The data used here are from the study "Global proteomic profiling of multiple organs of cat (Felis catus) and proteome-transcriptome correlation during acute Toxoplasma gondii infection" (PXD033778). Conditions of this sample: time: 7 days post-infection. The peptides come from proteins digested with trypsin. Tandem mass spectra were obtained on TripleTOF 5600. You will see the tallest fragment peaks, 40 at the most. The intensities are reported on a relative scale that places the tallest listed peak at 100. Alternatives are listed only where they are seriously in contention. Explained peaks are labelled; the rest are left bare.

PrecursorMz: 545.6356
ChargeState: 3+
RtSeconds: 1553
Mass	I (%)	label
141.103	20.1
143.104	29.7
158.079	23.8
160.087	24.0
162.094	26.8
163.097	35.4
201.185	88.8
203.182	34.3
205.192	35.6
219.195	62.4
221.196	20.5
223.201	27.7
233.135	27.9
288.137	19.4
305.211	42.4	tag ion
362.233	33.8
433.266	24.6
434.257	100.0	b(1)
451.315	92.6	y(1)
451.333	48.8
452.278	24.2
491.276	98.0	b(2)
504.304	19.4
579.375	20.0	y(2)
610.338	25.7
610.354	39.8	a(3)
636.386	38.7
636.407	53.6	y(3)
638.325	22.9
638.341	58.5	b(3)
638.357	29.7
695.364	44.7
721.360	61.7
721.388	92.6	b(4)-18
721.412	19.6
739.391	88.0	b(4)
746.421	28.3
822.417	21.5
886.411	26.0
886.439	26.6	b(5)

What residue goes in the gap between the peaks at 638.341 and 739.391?
Here the gap is 101.050, a match for threonine (T) with its residue mass of 101.048.

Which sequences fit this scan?
  [+304.2054]-EGFTM[+15.9949]IGQK[+304.2054] [99%]

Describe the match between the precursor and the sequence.
That is an error of -6.7 ppm, since the calculated m/z is 545.6392.

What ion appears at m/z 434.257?
The identity of the m/z 434.257 peak is b(1): the first residue (E), charge 1+.